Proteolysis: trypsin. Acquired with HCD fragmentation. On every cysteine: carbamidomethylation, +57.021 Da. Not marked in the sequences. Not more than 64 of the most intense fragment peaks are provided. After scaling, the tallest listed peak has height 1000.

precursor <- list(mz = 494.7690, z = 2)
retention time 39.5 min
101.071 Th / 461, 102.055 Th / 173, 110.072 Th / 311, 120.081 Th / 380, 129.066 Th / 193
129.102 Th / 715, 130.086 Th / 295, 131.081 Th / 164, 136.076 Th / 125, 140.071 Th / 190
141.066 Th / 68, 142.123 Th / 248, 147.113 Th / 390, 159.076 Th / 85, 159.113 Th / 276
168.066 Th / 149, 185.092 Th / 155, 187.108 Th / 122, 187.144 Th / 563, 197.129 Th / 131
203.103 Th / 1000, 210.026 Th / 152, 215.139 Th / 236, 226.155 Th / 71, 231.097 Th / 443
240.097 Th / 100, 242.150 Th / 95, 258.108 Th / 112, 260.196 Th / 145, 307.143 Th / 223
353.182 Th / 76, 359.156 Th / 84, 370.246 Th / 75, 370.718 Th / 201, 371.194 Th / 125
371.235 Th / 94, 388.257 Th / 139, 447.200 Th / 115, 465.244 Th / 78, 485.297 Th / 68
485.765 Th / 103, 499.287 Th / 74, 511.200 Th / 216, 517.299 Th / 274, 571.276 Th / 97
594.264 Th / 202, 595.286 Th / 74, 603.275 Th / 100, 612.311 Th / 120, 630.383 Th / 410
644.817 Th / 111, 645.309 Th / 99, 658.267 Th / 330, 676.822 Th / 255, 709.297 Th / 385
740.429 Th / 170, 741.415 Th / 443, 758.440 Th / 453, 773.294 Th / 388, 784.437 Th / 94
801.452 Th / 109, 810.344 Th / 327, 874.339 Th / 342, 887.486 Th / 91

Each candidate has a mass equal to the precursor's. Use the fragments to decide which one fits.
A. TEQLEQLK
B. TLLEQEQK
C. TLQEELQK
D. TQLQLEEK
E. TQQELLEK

Option A. Matched b and y ions: 9 for A, 3 for B, 5 for C, 2 for D and 2 for E.

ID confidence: confident
Labelled peaks: 101.07 immonium Q | 102.06 immonium E | 129.10 y1-H2O+ | 130.09 y1-NH3+ | 147.11 y1+ | 203.10 a2+ | 231.10 b2+ | 260.20 y2+ | 353.18 internal EQL-H2O | 359.16 b3+ | 370.25 y3-H2O+ | 370.72 y6-H2O++ | 371.19 internal EQL | 388.26 y3+ | 485.77 prec-H2O++ | 499.29 y4-H2O+ | 517.30 y4+ | 630.38 y5+ | 740.43 y6-H2O+ | 741.42 y6-NH3+ | 758.44 y6+ | 887.49 y7+